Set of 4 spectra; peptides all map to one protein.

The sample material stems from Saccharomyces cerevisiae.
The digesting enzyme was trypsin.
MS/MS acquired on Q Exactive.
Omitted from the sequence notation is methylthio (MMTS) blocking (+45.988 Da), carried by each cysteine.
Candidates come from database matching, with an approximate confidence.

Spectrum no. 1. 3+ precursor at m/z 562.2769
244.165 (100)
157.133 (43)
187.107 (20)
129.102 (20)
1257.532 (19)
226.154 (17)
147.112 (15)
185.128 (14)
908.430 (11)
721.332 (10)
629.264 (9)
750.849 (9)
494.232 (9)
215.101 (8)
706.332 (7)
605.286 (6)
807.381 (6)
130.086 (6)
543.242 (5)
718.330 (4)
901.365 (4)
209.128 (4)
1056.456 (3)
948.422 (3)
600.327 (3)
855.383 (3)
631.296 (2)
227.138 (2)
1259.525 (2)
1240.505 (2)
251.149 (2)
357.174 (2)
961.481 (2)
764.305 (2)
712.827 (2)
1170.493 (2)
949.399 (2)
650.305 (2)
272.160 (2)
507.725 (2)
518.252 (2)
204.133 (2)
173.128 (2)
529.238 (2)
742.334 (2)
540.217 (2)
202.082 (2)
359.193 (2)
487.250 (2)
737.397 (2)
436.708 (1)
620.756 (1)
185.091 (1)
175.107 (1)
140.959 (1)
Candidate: ALSNSNHSHHLQDPK
Probability: 99%
Assigned peaks: 129.10 [y1-H2O], 130.09 [y1-NH3], 147.11 [y1], 157.13 [a2], 185.13 [b2], 202.08 [internal SN], 226.15 [y2-H2O], 227.14 [y2-NH3], 244.17 [y2], 251.15 [internal HL], 272.16 [b3], 357.17 [internal LQD], 359.19 [y3], 487.25 [y4], 494.23 [internal HLQD], 543.24 [b10++], 600.33 [y5], 650.31 [y11++], 706.33 [b7-H2O], 712.83 [b13-NH3++], 721.33 [b13++], 737.40 [y6], 742.33 [y13-NH3++], 750.85 [y13++], 807.38 [y14++], 948.42 [b9], 961.48 [y8]

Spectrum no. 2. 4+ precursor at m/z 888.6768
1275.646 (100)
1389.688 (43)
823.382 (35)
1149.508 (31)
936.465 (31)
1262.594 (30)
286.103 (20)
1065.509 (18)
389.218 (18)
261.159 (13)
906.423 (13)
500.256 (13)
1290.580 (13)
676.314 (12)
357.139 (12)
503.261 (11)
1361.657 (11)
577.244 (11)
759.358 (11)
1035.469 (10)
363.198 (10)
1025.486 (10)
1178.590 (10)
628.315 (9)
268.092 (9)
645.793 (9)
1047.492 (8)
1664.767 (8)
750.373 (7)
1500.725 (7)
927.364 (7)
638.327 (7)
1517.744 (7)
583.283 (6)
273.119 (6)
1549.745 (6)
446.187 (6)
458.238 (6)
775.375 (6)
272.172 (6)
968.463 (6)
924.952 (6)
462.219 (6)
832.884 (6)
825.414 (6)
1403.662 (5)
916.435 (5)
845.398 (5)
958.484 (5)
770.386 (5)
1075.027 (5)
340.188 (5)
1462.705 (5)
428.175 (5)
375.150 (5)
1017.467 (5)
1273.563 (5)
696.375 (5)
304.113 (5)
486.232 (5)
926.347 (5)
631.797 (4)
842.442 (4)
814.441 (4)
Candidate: DSTAATSGDKLNELVNSALDSTVINEFMQHSTR
Probability: 99%
Assigned peaks: 273.12 [internal NSA], 286.10 [b3-H2O], 304.11 [b3], 357.14 [b4-H2O], 363.20 [y3], 375.15 [b4], 428.18 [b5-H2O], 446.19 [b5], 500.26 [y4], 628.32 [y5], 631.80 [y10++], 645.79 [b13++], 759.36 [y6], 775.38 [y13++], 832.88 [y14++], 906.42 [y7], 916.44 [y16-NH3++], 924.95 [y16++], 968.46 [y17++], 1025.49 [y18++], 1035.47 [y8], 1047.49 [b11], 1075.03 [y19++], 1149.51 [y9], 1262.59 [y10], 1273.56 [b13-NH3], 1290.58 [b13], 1361.66 [y11], 1403.66 [b14], 1462.71 [y12], 1549.75 [y13], 1664.77 [y14]

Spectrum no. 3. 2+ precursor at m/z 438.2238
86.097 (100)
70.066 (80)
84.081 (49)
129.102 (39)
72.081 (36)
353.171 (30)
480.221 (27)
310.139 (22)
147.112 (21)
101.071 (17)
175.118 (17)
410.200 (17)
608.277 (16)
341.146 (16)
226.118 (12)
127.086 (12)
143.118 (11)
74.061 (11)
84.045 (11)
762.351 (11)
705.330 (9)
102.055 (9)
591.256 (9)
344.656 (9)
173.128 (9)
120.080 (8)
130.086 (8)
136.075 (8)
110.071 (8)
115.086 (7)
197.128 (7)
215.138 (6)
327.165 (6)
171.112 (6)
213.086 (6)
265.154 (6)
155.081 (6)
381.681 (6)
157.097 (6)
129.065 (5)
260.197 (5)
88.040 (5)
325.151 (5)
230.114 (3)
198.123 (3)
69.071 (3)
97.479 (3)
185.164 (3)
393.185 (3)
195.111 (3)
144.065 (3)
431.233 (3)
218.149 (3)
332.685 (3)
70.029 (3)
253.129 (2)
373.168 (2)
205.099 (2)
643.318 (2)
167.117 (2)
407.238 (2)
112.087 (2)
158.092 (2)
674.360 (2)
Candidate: LGPQSMSR
Probability: 99%
Assigned peaks: 70.07 [imm(P)], 84.05 [imm(Q-NH3)], 86.10 [imm(L/I)], 101.07 [imm(Q)], 112.09 [imm(R-NH3)], 127.09 [internal GP-CO], 143.12 [a2], 155.08 [internal GP], 158.09 [y1-NH3], 171.11 [b2], 175.12 [y1], 198.12 [internal PQ-CO], 226.12 [internal PQ], 344.66 [y6-NH3++], 353.17 [y6++], 373.17 [y7-NH3++], 381.68 [y7++], 393.19 [y3], 480.22 [y4], 591.26 [y5-NH3], 608.28 [y5], 705.33 [y6], 762.35 [y7]

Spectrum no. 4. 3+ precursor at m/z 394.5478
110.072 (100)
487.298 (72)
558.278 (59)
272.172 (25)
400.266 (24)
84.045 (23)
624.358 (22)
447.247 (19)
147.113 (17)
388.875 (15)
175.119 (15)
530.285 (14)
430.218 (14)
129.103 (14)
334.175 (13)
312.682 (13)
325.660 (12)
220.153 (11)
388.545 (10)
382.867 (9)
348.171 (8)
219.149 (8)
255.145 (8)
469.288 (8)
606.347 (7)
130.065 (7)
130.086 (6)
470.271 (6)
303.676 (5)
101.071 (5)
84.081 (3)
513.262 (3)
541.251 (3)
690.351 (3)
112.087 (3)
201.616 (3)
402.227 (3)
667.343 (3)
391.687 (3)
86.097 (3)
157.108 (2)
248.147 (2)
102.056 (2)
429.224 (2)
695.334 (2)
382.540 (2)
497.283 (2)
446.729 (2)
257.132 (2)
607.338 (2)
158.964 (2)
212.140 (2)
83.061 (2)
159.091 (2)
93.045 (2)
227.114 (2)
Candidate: RSWQHSKPR
Probability: 99%
Assigned peaks: 84.05 [imm(Q-NH3)], 84.08 [imm(K-NH3)], 101.07 [imm(Q)], 110.07 [imm(H)], 112.09 [imm(R-NH3)], 157.11 [y1-H2O], 159.09 [imm(W)], 175.12 [y1], 227.11 [b2-NH3], 255.15 [y2-NH3], 272.17 [y2], 303.68 [y5-H2O++], 312.68 [y5++], 348.17 [b5++], 388.55 [prec-H2O+++], 388.88 [prec-NH3+++], 391.69 [b6++], 400.27 [y3], 402.23 [a3], 430.22 [b3], 446.73 [b7-H2O++], 469.29 [y4-H2O], 470.27 [y4-NH3], 487.30 [y4], 513.26 [y8++], 530.29 [a4], 541.25 [b4-NH3], 558.28 [b4], 606.35 [y5-H2O], 607.34 [y5-NH3], 624.36 [y5], 667.34 [a5], 695.33 [b5]

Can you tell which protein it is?
Translation initiation factor eIF2B subunit gamma (GCD1, P09032).

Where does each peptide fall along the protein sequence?
DSTAATSGDKLNELVNSALDSTVINEFMQHSTR (31-63), ALSNSNHSHHLQDPK (125-139), LGPQSMSR (290-297), RSWQHSKPR (370-378).

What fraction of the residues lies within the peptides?
65 out of 578 residues (11%).